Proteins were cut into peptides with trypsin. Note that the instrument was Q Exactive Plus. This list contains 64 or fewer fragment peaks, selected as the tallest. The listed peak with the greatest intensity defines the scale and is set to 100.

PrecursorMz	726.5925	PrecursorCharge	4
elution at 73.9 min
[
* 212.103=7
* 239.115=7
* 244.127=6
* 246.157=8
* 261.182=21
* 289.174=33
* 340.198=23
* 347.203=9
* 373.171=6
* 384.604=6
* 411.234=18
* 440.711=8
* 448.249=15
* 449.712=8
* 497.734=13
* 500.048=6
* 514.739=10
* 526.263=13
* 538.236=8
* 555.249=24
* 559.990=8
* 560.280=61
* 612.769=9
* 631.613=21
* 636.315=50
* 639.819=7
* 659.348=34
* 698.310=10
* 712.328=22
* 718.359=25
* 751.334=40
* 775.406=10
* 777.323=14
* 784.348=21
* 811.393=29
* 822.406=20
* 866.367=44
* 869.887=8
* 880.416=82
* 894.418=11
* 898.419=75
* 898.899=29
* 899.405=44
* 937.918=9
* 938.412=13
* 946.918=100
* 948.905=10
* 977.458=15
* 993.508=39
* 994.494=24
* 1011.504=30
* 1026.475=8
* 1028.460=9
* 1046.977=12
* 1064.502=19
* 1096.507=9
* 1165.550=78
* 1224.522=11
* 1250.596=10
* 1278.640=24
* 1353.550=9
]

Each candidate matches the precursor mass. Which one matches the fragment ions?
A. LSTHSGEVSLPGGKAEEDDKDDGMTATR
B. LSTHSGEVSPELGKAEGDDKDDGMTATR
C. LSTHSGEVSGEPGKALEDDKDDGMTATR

Answer: A
The b and y ions that match come to 23 for A, 17 for B and 18 for C.

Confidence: very likely, 90%
Peak identities:
  347.203 y3
  448.249 y4
  636.315 y6
  751.334 y7
  866.367 y8
  497.734 y9++
  555.249 y10++
  1224.522 y11
  612.769 y11++
  1353.550 y12
  777.323 y14++
  869.887 y16++
  946.918 y18++
  631.613 y18+++
  1046.977 y20++
  698.310 y20+++
  1096.507 y21++
  526.263 b5
  712.328 b7
  811.393 b8
  898.419 b9
  449.712 b9++
  1011.504 b10
  937.918 y18-H2O++
  938.412 y18-NH3++
  880.416 b9-H2O
  440.711 b9-H2O++
  993.508 b10-H2O
  212.103 int(PGG)
  239.115 int(TH)
  244.127 int(DK)
  340.198 int(PGGK)
  373.171 int(SGEV)
  411.234 int(PGGKA)